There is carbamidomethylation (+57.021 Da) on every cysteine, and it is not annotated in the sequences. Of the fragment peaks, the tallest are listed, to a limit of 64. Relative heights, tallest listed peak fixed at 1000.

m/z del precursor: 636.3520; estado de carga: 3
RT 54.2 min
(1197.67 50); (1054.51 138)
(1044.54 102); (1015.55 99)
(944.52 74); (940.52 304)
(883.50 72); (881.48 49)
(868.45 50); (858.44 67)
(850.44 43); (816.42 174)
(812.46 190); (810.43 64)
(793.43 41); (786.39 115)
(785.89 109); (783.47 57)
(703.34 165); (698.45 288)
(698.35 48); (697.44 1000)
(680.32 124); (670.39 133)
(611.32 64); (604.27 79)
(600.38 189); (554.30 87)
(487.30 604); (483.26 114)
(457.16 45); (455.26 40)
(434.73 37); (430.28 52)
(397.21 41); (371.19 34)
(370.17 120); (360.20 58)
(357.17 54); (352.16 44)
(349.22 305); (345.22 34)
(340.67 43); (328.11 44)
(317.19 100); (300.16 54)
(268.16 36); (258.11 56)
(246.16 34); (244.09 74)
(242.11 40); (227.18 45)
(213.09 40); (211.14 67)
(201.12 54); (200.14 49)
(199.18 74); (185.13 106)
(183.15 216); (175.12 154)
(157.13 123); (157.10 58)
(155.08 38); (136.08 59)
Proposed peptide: GVPGSQLAGSLGADPIGLAAR - near certain
Mods: none | Formula: C82H139N25O27 | Monoisotopic mass: 1906.0272 Da | Error: +3.6 ppm | Explained intensity: 60% | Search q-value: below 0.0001 | From protein: methylmalonyl-CoA mutase (mutA, Q0RFZ7) | Location: 175-195 | Taxon: Frankia alni | Precursor neutral mass: 1906.034 Da
Interpreted peaks:
697.44: y7+
487.30: y5+
349.22: y7++
940.52: y10+
183.15: internal PI-CO
812.46: y8+
600.38: y6+
175.12: y1+
157.13: internal LA-CO
370.17: internal PGSQ
483.26: internal PGSQL
185.13: internal LA
317.19: y3+
554.30: internal PGSQLA
244.09: internal GAD
883.50: y9+
211.14: internal PI
157.10: b2+
357.17: internal LGAD
201.12: internal SL
430.28: y4+
1197.67: y13+
242.11: internal PGS
213.09: internal DP
155.08: internal PG
268.16: internal PIG
246.16: y2+

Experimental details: The sample is from Frankia alni ACN14a. Conditions of this sample: strain: ACN14a. For digestion, trypsin was used. These spectra were measured on Q Exactive.